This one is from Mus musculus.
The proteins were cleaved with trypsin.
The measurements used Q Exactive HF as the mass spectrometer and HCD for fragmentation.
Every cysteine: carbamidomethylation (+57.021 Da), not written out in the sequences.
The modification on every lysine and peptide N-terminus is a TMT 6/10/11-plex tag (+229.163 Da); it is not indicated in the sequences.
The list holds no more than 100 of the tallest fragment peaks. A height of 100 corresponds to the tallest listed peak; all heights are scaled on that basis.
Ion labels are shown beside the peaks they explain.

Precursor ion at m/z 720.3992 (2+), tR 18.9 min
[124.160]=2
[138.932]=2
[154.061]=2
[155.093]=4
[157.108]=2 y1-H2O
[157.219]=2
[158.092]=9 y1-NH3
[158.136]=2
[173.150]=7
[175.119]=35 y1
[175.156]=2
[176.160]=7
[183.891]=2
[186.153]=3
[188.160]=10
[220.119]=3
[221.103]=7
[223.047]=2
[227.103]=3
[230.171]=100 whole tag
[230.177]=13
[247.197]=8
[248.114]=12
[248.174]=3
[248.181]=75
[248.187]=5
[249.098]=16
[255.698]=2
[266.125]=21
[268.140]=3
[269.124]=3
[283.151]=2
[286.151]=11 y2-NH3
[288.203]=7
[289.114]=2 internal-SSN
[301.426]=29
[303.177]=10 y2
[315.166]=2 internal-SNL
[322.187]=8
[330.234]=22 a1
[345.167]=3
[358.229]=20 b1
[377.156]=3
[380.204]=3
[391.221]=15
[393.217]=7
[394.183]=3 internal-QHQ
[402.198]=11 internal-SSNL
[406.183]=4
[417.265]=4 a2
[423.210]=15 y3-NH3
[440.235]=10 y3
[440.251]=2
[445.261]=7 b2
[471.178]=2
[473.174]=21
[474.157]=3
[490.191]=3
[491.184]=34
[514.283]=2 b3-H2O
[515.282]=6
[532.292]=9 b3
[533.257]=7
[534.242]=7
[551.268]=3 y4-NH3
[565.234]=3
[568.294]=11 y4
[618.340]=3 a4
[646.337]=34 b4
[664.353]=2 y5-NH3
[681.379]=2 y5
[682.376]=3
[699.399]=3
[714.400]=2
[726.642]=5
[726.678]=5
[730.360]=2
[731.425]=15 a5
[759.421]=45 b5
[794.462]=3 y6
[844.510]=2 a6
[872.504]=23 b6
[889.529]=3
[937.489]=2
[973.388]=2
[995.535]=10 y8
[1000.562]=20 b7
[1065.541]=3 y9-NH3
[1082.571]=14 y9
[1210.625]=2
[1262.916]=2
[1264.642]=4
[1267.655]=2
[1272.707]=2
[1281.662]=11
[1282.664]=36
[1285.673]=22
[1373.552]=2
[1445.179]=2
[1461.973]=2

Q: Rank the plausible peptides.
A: QSSNLIQHQR 99%

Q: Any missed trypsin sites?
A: Zero.

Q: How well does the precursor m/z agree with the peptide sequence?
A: The expected m/z is 720.3995, making the error -0.4 ppm.

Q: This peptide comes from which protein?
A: Zinc finger protein 22 (Znf22, Q9ERU3), residues 122 to 131; the same sequence is also encoded elsewhere (other genes: 1).